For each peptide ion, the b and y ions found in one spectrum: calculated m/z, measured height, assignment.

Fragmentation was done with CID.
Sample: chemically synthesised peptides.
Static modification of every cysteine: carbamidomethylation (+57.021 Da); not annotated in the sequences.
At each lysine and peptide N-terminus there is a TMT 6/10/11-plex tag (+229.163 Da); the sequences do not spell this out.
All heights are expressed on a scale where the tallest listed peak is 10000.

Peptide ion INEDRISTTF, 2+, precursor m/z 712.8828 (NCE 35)
Mz: 630.343; relInt: 10000; annotation: b9^2+
Mz: 701.367; relInt: 8999; annotation: b4
Mz: 724.399; relInt: 7798; annotation: y6
Mz: 586.340; relInt: 6201; annotation: b3
Mz: 839.426; relInt: 5000; annotation: y7
Mz: 1082.511; relInt: 4600; annotation: y9
Mz: 429.238; relInt: 3000; annotation: b5^2+
Mz: 579.819; relInt: 3000; annotation: b8^2+
Mz: 343.254; relInt: 1600; annotation: b1
Mz: 457.297; relInt: 1000; annotation: b2
Mz: 529.296; relInt: 1000; annotation: b7^2+
Mz: 485.780; relInt: 800; annotation: b6^2+
Mz: 968.468; relInt: 800; annotation: y8
Mz: 267.134; relInt: 600; annotation: y2
Mz: 420.217; relInt: 400; annotation: y7^2+
Mz: 455.214; relInt: 400; annotation: y4
Mz: 568.298; relInt: 400; annotation: y5
Mz: 857.468; relInt: 400; annotation: b5
Mz: 970.552; relInt: 400; annotation: b6
Mz: 1158.632; relInt: 400; annotation: b8
Mz: 541.759; relInt: 200; annotation: y9^2+
Mz: 1057.584; relInt: 200; annotation: b7

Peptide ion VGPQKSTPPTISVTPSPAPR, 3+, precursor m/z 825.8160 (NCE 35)
Mz: 578.858; relInt: 10000; annotation: b7^2+
Mz: 660.370; relInt: 8999; annotation: y13^2+
Mz: 1319.732; relInt: 6499; annotation: y13
Mz: 1074.105; relInt: 5098; annotation: y19^2+
Mz: 1156.709; relInt: 3701; annotation: b7
Mz: 782.977; relInt: 2500; annotation: b11^2+
Mz: 911.495; relInt: 2300; annotation: y9
Mz: 528.334; relInt: 2100; annotation: b6^2+
Mz: 624.346; relInt: 2100; annotation: y6
Mz: 726.435; relInt: 2100; annotation: b10^2+
Mz: 1222.679; relInt: 2100; annotation: y12
Mz: 725.394; relInt: 2000; annotation: y7
Mz: 926.551; relInt: 2000; annotation: b14^2+
Mz: 1045.594; relInt: 1400; annotation: y18^2+
Mz: 484.818; relInt: 1000; annotation: b5^2+
Mz: 1024.579; relInt: 1000; annotation: y10
Mz: 329.239; relInt: 900; annotation: b1
Mz: 933.038; relInt: 600; annotation: y16^2+
Mz: 1018.593; relInt: 600; annotation: b16^2+
Mz: 1055.661; relInt: 600; annotation: b6
Mz: 1102.638; relInt: 600; annotation: b18^2+
Mz: 1151.165; relInt: 600; annotation: b19^2+
Mz: 386.260; relInt: 500; annotation: b2
Mz: 611.371; relInt: 500; annotation: b4
Mz: 627.385; relInt: 500; annotation: b8^2+
Mz: 876.027; relInt: 500; annotation: b13^2+
Mz: 1125.626; relInt: 500; annotation: y11
Mz: 1420.779; relInt: 500; annotation: y14
Mz: 675.911; relInt: 400; annotation: b9^2+
Mz: 440.262; relInt: 300; annotation: y4
Mz: 754.409; relInt: 300; annotation: y15^2+
Mz: 1350.815; relInt: 300; annotation: b9
Mz: 272.172; relInt: 200; annotation: y2
Mz: 968.629; relInt: 200; annotation: b5
Mz: 997.068; relInt: 200; annotation: y17^2+
Mz: 1067.120; relInt: 200; annotation: b17^2+
Mz: 1507.812; relInt: 200; annotation: y15
Mz: 312.677; relInt: 100; annotation: y6^2+
Mz: 483.313; relInt: 100; annotation: b3
Mz: 710.893; relInt: 100; annotation: y14^2+

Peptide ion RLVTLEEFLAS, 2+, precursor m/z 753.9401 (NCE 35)
Mz: 665.900; relInt: 10000; annotation: b9^2+
Mz: 609.358; relInt: 8999; annotation: b8^2+
Mz: 701.419; relInt: 8799; annotation: b10^2+
Mz: 535.824; relInt: 4199; annotation: b7^2+
Mz: 1217.709; relInt: 1600; annotation: b8
Mz: 1070.641; relInt: 1400; annotation: b7
Mz: 471.303; relInt: 1000; annotation: b6^2+
Mz: 941.598; relInt: 600; annotation: b6
Mz: 1330.793; relInt: 400; annotation: b9
Mz: 598.424; relInt: 300; annotation: b3
Mz: 812.556; relInt: 300; annotation: b5
Mz: 699.471; relInt: 200; annotation: b4
Mz: 406.781; relInt: 100; annotation: b5^2+

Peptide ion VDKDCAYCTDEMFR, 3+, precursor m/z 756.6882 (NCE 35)
Mz: 843.897; relInt: 10000; annotation: b10^2+
Mz: 458.779; relInt: 8335; annotation: b4^2+
Mz: 582.270; relInt: 6777; annotation: y4
Mz: 908.418; relInt: 6333; annotation: b11^2+
Mz: 912.899; relInt: 6001; annotation: y12^2+
Mz: 734.271; relInt: 5225; annotation: y11^2+
Mz: 1352.507; relInt: 3889; annotation: y10
Mz: 444.266; relInt: 3333; annotation: b2
Mz: 1047.473; relInt: 3110; annotation: b13^2+
Mz: 973.939; relInt: 2888; annotation: b12^2+
Mz: 735.860; relInt: 2666; annotation: b8^2+
Mz: 655.844; relInt: 2556; annotation: b7^2+
Mz: 970.413; relInt: 2444; annotation: y13^2+
Mz: 574.313; relInt: 2000; annotation: b6^2+
Mz: 329.239; relInt: 1666; annotation: b1
Mz: 958.376; relInt: 1555; annotation: y7
Mz: 538.794; relInt: 1444; annotation: b5^2+
Mz: 453.228; relInt: 1333; annotation: y3
Mz: 1121.439; relInt: 1222; annotation: y8
Mz: 1192.476; relInt: 889; annotation: y9
Mz: 401.265; relInt: 778; annotation: b3^2+
Mz: 916.550; relInt: 778; annotation: b4
Mz: 697.297; relInt: 667; annotation: y5
Mz: 786.384; relInt: 667; annotation: b9^2+
Mz: 798.345; relInt: 667; annotation: y6
Mz: 1467.534; relInt: 444; annotation: y11
Mz: 561.223; relInt: 333; annotation: y8^2+
Mz: 399.676; relInt: 222; annotation: y6^2+
Mz: 676.757; relInt: 222; annotation: y10^2+
Mz: 801.523; relInt: 222; annotation: b3
Mz: 1147.618; relInt: 222; annotation: b6
Mz: 1310.682; relInt: 222; annotation: b7
Mz: 322.187; relInt: 111; annotation: y2
Mz: 596.742; relInt: 111; annotation: y9^2+

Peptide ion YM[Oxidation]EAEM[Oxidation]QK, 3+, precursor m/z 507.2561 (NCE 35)
Mz: 376.276; relInt: 10000; annotation: y1
Mz: 326.189; relInt: 5665; annotation: y3^2+
Mz: 651.370; relInt: 5333; annotation: y3
Mz: 426.228; relInt: 4834; annotation: y5^2+
Mz: 740.349; relInt: 4667; annotation: b4
Mz: 390.710; relInt: 4332; annotation: y4^2+
Mz: 780.412; relInt: 4166; annotation: y4
Mz: 540.269; relInt: 3168; annotation: b2
Mz: 869.391; relInt: 2999; annotation: b5
Mz: 669.312; relInt: 2666; annotation: b3
Mz: 490.750; relInt: 2000; annotation: y6^2+
Mz: 564.267; relInt: 2000; annotation: y7^2+
Mz: 252.671; relInt: 500; annotation: y2^2+
Mz: 851.449; relInt: 500; annotation: y5
Mz: 393.234; relInt: 167; annotation: b1

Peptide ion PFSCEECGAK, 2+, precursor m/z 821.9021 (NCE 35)
Mz: 664.365; relInt: 10000; annotation: y4
Mz: 1169.513; relInt: 8999; annotation: y8
Mz: 979.439; relInt: 8901; annotation: b6
Mz: 793.408; relInt: 7900; annotation: y5
Mz: 850.397; relInt: 6802; annotation: b5
Mz: 376.276; relInt: 6299; annotation: y1
Mz: 1267.528; relInt: 6201; annotation: b9
Mz: 1082.481; relInt: 5698; annotation: y7
Mz: 474.291; relInt: 5098; annotation: b2
Mz: 504.334; relInt: 4099; annotation: y3
Mz: 922.450; relInt: 3999; annotation: y6
Mz: 561.323; relInt: 3701; annotation: b3
Mz: 1139.470; relInt: 3301; annotation: b7
Mz: 721.354; relInt: 3000; annotation: b4
Mz: 1196.491; relInt: 2700; annotation: b8
Mz: 1316.581; relInt: 2500; annotation: y9
Mz: 447.313; relInt: 2300; annotation: y2
Mz: 658.794; relInt: 200; annotation: y9^2+
Mz: 327.223; relInt: 100; annotation: b1

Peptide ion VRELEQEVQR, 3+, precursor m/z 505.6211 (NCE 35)
Mz: 557.309; relInt: 10000; annotation: b7^2+
Mz: 670.872; relInt: 7998; annotation: b9^2+
Mz: 428.758; relInt: 5000; annotation: b5^2+
Mz: 659.347; relInt: 4299; annotation: y5
Mz: 402.246; relInt: 3999; annotation: y3
Mz: 606.843; relInt: 3999; annotation: b8^2+
Mz: 307.695; relInt: 3301; annotation: b3^2+
Mz: 492.787; relInt: 2700; annotation: b6^2+
Mz: 531.289; relInt: 2400; annotation: y4
Mz: 175.119; relInt: 2100; annotation: y1
Mz: 788.390; relInt: 1300; annotation: y6
Mz: 901.474; relInt: 1300; annotation: y7
Mz: 364.237; relInt: 1100; annotation: b4^2+
Mz: 303.178; relInt: 900; annotation: y2
Mz: 485.340; relInt: 700; annotation: b2
Mz: 856.509; relInt: 600; annotation: b5
Mz: 243.174; relInt: 500; annotation: b2^2+
Mz: 614.382; relInt: 400; annotation: b3
Mz: 1113.610; relInt: 400; annotation: b7
Mz: 727.466; relInt: 300; annotation: b4
Mz: 1212.679; relInt: 300; annotation: b8
Mz: 329.239; relInt: 200; annotation: b1
Mz: 593.812; relInt: 200; annotation: y9^2+
Mz: 984.568; relInt: 200; annotation: b6
Mz: 201.627; relInt: 100; annotation: y3^2+
Mz: 330.177; relInt: 100; annotation: y5^2+
Mz: 451.241; relInt: 100; annotation: y7^2+
Mz: 515.762; relInt: 100; annotation: y8^2+
Mz: 1030.516; relInt: 100; annotation: y8